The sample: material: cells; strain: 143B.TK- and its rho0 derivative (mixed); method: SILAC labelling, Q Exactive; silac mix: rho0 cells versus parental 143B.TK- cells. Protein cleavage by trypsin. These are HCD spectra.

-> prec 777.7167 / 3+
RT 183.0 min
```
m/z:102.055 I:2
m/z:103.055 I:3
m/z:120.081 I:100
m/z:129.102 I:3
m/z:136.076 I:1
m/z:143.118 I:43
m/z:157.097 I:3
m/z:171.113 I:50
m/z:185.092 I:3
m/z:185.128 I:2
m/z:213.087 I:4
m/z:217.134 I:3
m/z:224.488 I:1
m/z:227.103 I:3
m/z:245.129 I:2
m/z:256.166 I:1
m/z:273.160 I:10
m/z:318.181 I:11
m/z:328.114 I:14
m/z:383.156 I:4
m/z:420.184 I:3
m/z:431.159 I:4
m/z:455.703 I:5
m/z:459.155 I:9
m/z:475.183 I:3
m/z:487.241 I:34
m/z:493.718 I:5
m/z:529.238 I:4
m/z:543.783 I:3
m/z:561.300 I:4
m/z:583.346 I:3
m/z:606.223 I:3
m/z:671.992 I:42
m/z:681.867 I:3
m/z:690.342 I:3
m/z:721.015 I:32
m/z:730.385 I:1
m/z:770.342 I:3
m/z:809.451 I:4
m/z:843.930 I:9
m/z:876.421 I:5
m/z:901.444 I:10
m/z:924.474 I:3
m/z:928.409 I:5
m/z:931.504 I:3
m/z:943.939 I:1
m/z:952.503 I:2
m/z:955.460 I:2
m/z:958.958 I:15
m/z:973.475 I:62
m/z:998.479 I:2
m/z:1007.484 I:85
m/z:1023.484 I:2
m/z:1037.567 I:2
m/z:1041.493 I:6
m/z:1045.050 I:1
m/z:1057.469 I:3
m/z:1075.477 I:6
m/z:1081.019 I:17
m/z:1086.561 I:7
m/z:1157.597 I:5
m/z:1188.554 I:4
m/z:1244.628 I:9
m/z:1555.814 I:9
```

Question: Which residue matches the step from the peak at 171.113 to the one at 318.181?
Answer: For a gap of 147.068, the match is phenylalanine (F), with residue mass 147.068.

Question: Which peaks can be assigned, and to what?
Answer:
| m/z | ion |
|---|---|
| 561.300 | y4 |
| 690.342 | y5 +E |
| 876.421 | y6 +W |
| 973.475 | y7 +P |
| 487.241 | y7(2+) |
| 1086.561 | y8 +L |
| 543.783 | y8(2+) |
| 1157.597 | y9 +A |
| 1244.628 | y10 +S |
| 1555.814 | y13 +PTL |
| 843.930 | y14(2+) +M |
| 901.444 | y15(2+) +D |
| 958.958 | y16(2+) +D |
| 1007.484 | y17(2+) +P |
| 671.992 | y17(3+) |
| 1081.019 | y18(2+) +F |
| 721.015 | y18(3+) |
| 171.113 | b2 +AV |
| 318.181 | b3 +F |
| 129.102 | y1-H2O |
| 955.460 | y7-H2O |
| 998.479 | y17-H2O(2+) |
| 143.118 | a2 |
| 185.092 | internal-PD-CO |
| 185.128 | internal-AL |
| 213.087 | internal-PD |
| 217.134 | internal-FP-CO |
| 245.129 | internal-FP |
| 328.114 | internal-PDD |
| 459.155 | internal-PDDM |
| 475.183 | internal-FPDD |
| 583.346 | internal-PTLSAL |
| 102.055 | imm(E) |
| 120.081 | imm(F) |

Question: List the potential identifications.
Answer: AVFPDDMPTLSALPWEEREK - 0.99